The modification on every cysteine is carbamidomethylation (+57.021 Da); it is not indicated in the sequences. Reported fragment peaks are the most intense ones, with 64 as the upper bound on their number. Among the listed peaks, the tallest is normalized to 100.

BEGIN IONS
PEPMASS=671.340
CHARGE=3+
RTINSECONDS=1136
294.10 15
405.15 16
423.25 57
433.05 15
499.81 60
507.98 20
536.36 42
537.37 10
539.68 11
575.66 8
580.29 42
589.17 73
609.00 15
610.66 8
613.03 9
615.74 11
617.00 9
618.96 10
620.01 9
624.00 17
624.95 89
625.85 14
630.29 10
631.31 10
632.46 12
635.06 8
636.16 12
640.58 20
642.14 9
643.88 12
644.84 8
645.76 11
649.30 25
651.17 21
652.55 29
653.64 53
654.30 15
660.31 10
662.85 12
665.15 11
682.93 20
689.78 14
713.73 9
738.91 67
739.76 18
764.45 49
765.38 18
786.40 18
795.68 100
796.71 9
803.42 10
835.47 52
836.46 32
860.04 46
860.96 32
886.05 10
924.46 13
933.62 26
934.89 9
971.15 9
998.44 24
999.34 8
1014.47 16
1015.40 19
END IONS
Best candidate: VIHTTADFEYADLIEFK
Match confidence: almost certain, 99%
Alternatives: none in contention
Modifications: none
Formula: C94H138N20O29
Theoretical neutral mass: 2010.9939 Da
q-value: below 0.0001
Measured neutral mass: 2010.998 Da
Matched peaks: 294.10 -> y(2); 423.25 -> y(3); 499.81 -> y(8)++; 507.98 -> b(9)++; 536.36 -> y(4); 537.37 -> y(4) 13C; 580.29 -> b(10)-H2O++; 589.17 -> b(10)++; 624.95 -> b(11)++; 649.30 -> y(5); 738.91 -> b(13)++; 764.45 -> y(6); 765.38 -> y(6) 13C; 795.68 -> b(14)++; 835.47 -> y(7); 836.46 -> y(7) 13C; 860.04 -> b(15)++; 933.62 -> b(16)++; 998.44 -> y(8); 999.34 -> y(8) 13C; 1014.47 -> b(9)

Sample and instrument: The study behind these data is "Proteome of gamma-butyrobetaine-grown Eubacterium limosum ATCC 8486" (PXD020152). Source species: Eubacterium limosum. Cleaved with trypsin. MS instrument: Orbitrap Fusion. MS2 resolution: low (0.5 m/z tolerance).